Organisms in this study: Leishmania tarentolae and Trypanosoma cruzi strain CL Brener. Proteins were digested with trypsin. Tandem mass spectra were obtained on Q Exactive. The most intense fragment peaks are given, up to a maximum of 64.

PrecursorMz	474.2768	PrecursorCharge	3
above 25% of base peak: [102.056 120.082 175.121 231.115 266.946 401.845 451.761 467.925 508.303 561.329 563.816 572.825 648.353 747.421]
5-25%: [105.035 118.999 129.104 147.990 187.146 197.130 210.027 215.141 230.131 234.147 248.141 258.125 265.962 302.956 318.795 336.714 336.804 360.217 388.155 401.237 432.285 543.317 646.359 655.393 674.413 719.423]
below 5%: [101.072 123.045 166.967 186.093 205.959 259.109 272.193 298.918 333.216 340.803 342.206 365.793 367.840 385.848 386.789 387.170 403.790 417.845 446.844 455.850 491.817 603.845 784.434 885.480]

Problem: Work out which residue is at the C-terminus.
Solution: Lysine, symbol K.

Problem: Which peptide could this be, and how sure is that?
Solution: TIRYNVLEVVSK
Reliability: 99%
Lower-ranked matches: none found

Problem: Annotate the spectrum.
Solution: 648.353 b5+, 561.329 y5+, 102.056 E immonium, 747.421 b6+, 234.147 y2+, 674.413 y6+, 215.141 b2+, 719.423 a6+, 197.130 b2-H2O+, 187.146 a2+, 432.285 y4+, 129.104 y1-H2O+, 543.317 y5-H2O+, 333.216 y3+, 603.845 y10++

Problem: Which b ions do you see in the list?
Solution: b2, b5 and b6.

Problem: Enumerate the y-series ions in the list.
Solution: y2, y3, y4, y5, y6 and y10.

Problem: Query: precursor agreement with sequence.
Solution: With a calculated m/z of 474.2768, the error comes to 0.0 ppm.

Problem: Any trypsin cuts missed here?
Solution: 1 (after R3).